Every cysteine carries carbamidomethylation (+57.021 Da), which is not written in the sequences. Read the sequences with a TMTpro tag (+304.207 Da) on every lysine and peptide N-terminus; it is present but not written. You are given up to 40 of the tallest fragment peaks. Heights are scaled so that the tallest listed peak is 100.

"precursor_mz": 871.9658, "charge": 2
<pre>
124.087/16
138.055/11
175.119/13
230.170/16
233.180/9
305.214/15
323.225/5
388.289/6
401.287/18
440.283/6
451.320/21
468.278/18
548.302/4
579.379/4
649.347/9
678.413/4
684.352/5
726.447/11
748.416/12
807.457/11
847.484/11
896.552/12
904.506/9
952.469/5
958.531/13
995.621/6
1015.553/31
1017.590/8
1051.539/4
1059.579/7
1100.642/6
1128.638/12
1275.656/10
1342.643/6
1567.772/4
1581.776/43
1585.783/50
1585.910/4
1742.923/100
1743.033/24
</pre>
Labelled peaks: y1 at 175.119, whole tag at 305.214, y3 at 401.287, a1 at 440.283, b1 at 468.278, b3 at 684.352, b6-18 at 952.469, b7-18 at 1051.539, y10 at 1059.579, y12 at 1275.656, b10 at 1342.643, precursor at 1742.923
Leading candidate: YSEAQSVASDILR
Est. probability: 90%
Competing matches: none
PTMs: only the fixed ones
Formula: C69[13C]7H124N18[15N]2O26
Calculated mass: 1741.9171 Da
Bond coverage: 4 of 12
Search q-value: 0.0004
Protein match: DnaJ homolog subfamily C member 7 (DNAJC7, A0A9F2QC32)
Protein positions: 205-217
Residues the ladder does not order: S2-E3, A4-D10

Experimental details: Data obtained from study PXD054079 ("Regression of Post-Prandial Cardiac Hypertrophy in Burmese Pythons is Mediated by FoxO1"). The sample derives from Python bivittatus. Recorded for this sample: material: heart ventricle tissue; mixed: pooled feeding timepoints (TMT multiplex). Digestion protease: trypsin. Tandem mass spectra were obtained on Q Exactive HF-X. Charge deconvolution was applied to those fragments whose charge was readable.